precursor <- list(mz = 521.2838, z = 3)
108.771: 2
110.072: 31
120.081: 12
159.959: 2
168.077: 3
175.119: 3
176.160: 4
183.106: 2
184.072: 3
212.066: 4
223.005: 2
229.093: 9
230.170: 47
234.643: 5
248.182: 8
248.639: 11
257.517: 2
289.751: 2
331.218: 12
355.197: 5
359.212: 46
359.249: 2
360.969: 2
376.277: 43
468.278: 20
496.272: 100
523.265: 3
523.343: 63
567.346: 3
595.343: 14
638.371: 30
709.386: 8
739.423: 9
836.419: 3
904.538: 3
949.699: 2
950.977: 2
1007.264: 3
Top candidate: [TMT6plex]-EHVNNTDFK[TMT6plex]
Certainty: 99%
Elemental formula: C63[13C]8H110N16[15N]2O21
Calculated mass: 1560.8302 Da
Cleavage: one end was not made by the enzyme
Fragment assignments:
- Imm-H, 110.072
- Imm-F, 120.081
- internal NN, 229.093
- cleaved tag, 230.170
- b2++, 248.639
- a1, 331.218
- b4++, 355.197
- b1, 359.212
- y1-NH3, 359.249
- y1, 376.277
- a2, 468.278
- b2, 496.272
- y2, 523.343
- a3, 567.346
- b3, 595.343
- y3, 638.371
- b4, 709.386
- y4, 739.423

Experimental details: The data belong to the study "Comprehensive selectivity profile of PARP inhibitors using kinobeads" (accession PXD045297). Sample: Homo sapiens. Digestion was done with trypsin.